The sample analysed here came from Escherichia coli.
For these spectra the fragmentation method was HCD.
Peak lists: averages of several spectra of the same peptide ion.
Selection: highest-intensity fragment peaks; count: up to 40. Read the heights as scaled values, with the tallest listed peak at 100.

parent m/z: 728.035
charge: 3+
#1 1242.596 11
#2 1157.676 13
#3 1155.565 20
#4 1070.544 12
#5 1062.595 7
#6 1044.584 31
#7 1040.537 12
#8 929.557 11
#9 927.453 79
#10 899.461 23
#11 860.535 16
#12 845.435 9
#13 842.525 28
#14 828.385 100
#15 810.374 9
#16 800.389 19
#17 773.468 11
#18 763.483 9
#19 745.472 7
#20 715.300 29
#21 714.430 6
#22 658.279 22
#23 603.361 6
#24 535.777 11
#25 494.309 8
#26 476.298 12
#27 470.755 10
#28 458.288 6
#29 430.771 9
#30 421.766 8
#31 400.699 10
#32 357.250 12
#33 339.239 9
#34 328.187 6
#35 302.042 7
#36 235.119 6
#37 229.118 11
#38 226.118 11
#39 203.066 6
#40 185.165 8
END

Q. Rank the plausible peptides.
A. ERQEDGLVLDS[+79.9663]PGLVHPLK
Confidence: almost certain, 99%

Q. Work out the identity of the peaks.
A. 229.118 int(LD), 235.119 int(HP), 328.187 int(VLD), 339.239 y3-H2O, 357.250 y3, 430.771 y8 2+, 476.298 y4-H2O, 494.309 y4, 658.279 b5, 715.300 b6, 763.483 y7, 800.389 a7, 810.374 b7-H2O, 828.385 b7, 860.535 y8, 899.461 a8, 927.453 b8, 929.557 y9-H3PO4, 1040.537 b9, 1044.584 y10-H3PO4, 1155.565 b10, 1157.676 y11-H3PO4

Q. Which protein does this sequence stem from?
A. Putrescine transport ATP-binding protein PotG (potG, P31134), residues 262 to 280.

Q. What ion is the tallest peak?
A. The m/z 828.385 peak is b7, meaning the first 7 residues (ERQEDGL), charge 1+.

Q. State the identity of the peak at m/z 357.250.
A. The m/z 357.250 peak is y3, meaning the last 3 residues (PLK), charge 1+.